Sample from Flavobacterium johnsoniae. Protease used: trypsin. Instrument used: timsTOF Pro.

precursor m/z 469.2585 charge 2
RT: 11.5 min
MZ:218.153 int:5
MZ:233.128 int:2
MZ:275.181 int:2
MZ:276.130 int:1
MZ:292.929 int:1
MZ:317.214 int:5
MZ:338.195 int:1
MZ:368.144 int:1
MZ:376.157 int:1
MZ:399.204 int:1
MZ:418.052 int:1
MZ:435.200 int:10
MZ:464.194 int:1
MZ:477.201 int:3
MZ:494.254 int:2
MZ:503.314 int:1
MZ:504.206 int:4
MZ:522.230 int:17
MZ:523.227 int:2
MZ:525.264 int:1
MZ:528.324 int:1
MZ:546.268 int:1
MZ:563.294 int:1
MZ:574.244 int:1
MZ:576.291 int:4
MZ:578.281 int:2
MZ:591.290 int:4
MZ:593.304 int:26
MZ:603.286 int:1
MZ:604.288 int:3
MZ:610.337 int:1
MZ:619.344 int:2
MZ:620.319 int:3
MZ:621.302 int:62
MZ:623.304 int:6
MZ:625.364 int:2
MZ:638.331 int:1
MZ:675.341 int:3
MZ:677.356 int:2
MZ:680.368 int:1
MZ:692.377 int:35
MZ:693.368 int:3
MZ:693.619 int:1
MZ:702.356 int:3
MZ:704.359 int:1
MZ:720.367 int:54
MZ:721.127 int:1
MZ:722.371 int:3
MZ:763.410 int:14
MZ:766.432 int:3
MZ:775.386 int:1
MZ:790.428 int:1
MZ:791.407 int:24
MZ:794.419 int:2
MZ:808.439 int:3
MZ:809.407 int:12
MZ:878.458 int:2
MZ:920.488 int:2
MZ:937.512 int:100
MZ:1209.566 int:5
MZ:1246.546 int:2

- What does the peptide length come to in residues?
  8 amino acid residues.

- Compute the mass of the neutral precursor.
  Applying (m/z − 1.00728) × 2 yields 936.502 Da.

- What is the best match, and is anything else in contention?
  - RYDSVVAK, 95%

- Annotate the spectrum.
  - y2+, 218.15
- y3+, 317.21
- y5+, 503.31
- b3+, 435.20
- b4+, 522.23
- b5+, 621.30
- b6+, 720.37
- b7+, 791.41
- y7-H2O+, 763.41
- b5-H2O+, 603.29
- b6-H2O+, 702.36
- a5+, 593.30
- a6+, 692.38
- parent+, 937.51